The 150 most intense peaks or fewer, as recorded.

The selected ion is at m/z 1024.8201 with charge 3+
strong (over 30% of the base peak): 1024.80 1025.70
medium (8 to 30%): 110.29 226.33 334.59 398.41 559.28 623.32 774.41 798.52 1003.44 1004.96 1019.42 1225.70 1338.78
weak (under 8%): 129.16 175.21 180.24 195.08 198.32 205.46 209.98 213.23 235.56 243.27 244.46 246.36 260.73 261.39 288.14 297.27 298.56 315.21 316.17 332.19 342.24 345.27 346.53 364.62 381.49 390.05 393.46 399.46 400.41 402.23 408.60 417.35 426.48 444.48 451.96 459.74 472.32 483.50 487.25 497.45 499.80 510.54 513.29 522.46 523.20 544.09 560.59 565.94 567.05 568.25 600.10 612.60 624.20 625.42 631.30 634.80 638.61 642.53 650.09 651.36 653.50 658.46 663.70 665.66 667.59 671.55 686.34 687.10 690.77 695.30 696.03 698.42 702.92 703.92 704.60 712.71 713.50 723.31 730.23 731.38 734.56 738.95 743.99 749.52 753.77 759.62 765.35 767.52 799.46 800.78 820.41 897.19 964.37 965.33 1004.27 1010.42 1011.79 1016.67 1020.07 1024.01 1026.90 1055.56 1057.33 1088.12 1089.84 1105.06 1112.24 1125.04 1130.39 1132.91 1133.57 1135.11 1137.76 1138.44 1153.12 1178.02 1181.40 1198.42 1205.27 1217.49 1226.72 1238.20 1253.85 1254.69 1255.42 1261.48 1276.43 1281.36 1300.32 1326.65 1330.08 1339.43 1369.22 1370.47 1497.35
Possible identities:
1. LM(ox)HPQPEDPAKESVQDENLVFEEFAR as its M+1 isotope, probability 0.80
Measured neutral mass: 3071.438 Da (M+1 peak)
Labelled peaks:
110.29 → immonium H
175.21 → y1
243.27 → b2-H2O
246.36 → y2
261.39 → b2
393.46 → y3
398.41 → b3
399.46 → b3 isotope
522.46 → y4
623.32 → b5
624.20 → b5 isotope
651.36 → y5
738.95 → b13++
798.52 → y6
799.46 → y6 isotope
1088.12 → b19++
1112.24 → y19++
1137.76 → b20++
1253.85 → y10
1254.69 → y10 isotope

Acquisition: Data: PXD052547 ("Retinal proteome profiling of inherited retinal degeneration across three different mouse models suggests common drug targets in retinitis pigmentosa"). Sampled organism(s): Mus musculus. Experimental condition: material: retina; genotype: RhoP23H/WT heterozygous; health: retinitis pigmentosa model (autosomal dominant). Proteins were cut into peptides with trypsin. Acquired on Orbitrap Fusion Lumos with HCD. Fragment tolerance: 0.5 m/z.